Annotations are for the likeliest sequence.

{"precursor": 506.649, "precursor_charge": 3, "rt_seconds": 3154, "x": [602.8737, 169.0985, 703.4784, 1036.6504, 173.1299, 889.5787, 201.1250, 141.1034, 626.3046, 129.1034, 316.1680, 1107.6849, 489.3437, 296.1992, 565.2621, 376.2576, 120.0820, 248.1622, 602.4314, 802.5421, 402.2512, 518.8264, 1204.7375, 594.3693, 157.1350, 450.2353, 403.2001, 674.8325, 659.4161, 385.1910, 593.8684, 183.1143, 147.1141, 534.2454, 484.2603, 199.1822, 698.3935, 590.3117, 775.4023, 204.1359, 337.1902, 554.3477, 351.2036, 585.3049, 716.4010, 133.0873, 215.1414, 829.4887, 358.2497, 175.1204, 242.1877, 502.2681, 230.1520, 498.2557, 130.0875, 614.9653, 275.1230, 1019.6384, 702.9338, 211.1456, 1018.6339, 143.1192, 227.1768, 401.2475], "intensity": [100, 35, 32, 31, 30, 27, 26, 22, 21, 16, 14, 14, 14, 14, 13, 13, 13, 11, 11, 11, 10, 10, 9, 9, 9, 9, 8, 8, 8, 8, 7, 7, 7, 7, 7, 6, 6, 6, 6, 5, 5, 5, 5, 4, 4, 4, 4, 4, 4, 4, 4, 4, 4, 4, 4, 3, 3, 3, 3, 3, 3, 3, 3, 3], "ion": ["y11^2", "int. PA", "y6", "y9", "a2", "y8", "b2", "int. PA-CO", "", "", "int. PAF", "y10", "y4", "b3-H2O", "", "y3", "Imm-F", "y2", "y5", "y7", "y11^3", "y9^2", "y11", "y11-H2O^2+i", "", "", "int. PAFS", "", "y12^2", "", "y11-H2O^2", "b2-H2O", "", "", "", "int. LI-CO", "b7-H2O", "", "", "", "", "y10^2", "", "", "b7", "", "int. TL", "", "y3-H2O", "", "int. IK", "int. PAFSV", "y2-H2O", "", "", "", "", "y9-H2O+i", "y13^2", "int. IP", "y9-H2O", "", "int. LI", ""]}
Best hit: ISIPAFSVTLIKKT
Certainty: 99%
Also possible: -
Modified residues: none; Formula: C72H124N16O19; Calculated monoisotopic mass: 1516.9229 Da; Intensity explained: 76%; Cleavages seen: 12 of 13; From protein: GRAM domain-containing protein 2B (GRAMD2B, Q96HH9); Precursor neutral mass: 1516.925 Da; Order taken from the database: K13-T14

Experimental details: Sample: Homo sapiens. Fragmentation used: HCD.